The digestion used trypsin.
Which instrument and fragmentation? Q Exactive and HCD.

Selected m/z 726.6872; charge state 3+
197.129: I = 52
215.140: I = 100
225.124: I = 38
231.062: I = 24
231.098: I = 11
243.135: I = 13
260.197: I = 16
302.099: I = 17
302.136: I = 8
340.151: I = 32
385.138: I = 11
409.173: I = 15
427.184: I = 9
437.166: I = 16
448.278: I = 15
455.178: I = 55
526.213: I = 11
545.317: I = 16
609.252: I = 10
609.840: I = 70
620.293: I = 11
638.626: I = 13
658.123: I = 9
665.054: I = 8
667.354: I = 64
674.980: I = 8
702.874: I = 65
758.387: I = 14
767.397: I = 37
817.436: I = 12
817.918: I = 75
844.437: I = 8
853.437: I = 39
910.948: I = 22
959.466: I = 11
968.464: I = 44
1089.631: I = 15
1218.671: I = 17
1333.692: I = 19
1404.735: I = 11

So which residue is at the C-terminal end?
Residue: lysine (K).

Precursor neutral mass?
Mass (neutral) 2177.040 Da, computed as (m/z − 1.00728) × 3.

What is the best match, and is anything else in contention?
ELDDATEAN(deam)EGLSREVSTLK
Chance of being right: 99%
Other contenders: -

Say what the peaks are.
215.14 is a(2) | 817.92 is y(15)++ | 609.84 is y(11)++ | 702.87 is y(13)++ | 667.35 is y(12)++ | 455.18 is b(4)-H2O | 968.46 is y(18)++ | 853.44 is y(16)++ | 225.12 is b(2)-H2O | 767.40 is y(14)++ | 340.15 is b(3)-H2O | 231.06 is internal-DD | 910.95 is y(17)++ | 1333.69 is y(12) | 1218.67 is y(11) | 302.10 is internal-DDA | 260.20 is y(2) | 545.32 is y(10)++ | 448.28 is y(4) | 1089.63 is y(10) | 758.39 is y(14)-H2O++ | 243.14 is b(2) | 959.47 is y(18)-H2O++ | 231.10 is internal-TE | 1404.74 is y(13) | 526.21 is b(5)-H2O | 844.44 is y(16)-H2O++ | 302.14 is internal-ATE

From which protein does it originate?
Myosin-10 (MYH10, P35580, Homo sapiens), residues 1906 to 1925; it is shared, with other genes numbering 1.